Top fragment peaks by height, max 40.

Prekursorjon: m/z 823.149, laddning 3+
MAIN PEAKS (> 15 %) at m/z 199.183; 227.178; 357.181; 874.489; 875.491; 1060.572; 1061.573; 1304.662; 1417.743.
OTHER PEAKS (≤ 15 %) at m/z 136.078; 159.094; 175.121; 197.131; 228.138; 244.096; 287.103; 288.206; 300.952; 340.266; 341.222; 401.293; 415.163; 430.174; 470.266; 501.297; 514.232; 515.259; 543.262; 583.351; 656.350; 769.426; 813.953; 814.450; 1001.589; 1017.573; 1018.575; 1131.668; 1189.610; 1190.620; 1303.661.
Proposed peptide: VLLGDQTPIAYPVVPTVAFTLPR
How sure: 0.60
Could also be: none of these (prob. 0.40)
Precursor neutral mass: 2466.425 Da
Marked peaks: 175.121 is y1 | 1001.589 is y9 | 501.297 is y9(2+) | 813.953 is y15-NH3(2+) | 136.078 is immonium Y | 814.450 is y15-NH3(2+) 13C

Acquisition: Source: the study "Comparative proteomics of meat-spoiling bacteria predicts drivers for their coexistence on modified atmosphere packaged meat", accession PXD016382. The sample: material: bacterial cells; medium: meat simulation medium; time: exponential growth phase. Digestion enzyme: trypsin. The measurements used Q Exactive HF-X as the mass spectrometer and HCD for fragmentation.